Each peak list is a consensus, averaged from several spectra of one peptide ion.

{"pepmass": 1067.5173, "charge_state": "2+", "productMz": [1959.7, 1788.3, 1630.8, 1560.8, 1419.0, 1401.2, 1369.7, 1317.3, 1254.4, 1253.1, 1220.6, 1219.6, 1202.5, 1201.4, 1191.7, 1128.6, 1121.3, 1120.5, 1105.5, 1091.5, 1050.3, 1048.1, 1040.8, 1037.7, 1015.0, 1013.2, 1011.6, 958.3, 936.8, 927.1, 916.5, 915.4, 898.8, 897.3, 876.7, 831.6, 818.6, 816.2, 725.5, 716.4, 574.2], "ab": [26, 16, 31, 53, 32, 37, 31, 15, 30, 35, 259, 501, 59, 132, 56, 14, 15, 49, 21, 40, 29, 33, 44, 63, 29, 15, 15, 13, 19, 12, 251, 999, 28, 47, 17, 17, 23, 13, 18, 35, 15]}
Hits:
- DFLQLVC(+57.02)DEVPPFLDGNR (99%)
Modified residues: carbamidomethylation on C7; Taxon: Schizosaccharomyces pombe; Order not fixed by the main ion series: D1-Q4, L5-V6, C7-E9, P12-F13, L14-N17
Annotation: {"y8": 915.4, "b10": 1219.6, "b10 isotope": 1220.6, "y8 isotope": 916.5, "b10-H2O": 1201.4, "a10": 1191.7, "b13": 1560.8, "b9": 1120.5, "y8-H2O": 897.3, "b6": 716.4, "y14": 1630.8, "b17": 1959.7, "y7": 818.6, "b9 isotope": 1121.3}

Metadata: Organism of origin: Schizosaccharomyces pombe. For these spectra the fragmentation method was CID. MS2 resolution: low (0.5 m/z tolerance).